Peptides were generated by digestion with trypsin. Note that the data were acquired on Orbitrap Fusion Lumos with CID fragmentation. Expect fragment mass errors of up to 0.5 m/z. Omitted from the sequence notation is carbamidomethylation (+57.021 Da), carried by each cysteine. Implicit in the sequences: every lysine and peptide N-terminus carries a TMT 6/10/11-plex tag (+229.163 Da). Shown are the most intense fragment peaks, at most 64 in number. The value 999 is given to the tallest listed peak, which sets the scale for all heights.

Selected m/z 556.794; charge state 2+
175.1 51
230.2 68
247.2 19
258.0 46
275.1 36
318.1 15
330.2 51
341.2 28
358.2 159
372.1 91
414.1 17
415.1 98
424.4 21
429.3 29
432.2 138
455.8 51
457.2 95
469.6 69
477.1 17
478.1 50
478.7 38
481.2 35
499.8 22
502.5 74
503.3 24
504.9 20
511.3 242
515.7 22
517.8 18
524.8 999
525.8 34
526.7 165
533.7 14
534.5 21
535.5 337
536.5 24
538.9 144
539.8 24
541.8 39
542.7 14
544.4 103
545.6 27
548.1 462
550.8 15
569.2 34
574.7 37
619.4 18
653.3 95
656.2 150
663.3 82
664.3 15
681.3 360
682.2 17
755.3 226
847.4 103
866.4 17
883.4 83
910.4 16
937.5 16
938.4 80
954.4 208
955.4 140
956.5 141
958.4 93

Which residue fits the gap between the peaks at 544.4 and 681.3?
It works out to 136.9, which fits histidine (H) (residue mass 137.1).

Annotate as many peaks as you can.
175.1  y1 +R
432.2  y3 +PC
569.2  y4 +H
656.2  y5 +S
755.3  y6 +V
358.2  b1 +Q
457.2  b2 +V
544.4  b3 +S
681.3  b4 +H
938.4  b6 +PC
415.1  y3-NH3
663.3  b4-H2O
330.2  a1
429.3  a2
653.3  a4
548.1  prec-H2O++
682.2  b4 13C

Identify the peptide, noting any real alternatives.
- QVSHPCR (98%)

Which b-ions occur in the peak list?
b1, b2, b3, b4 and b6.

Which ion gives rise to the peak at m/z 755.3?
The peak at m/z 755.3 is assigned to y6, which represents the last 6 residues (VSHPCR), charge 1+.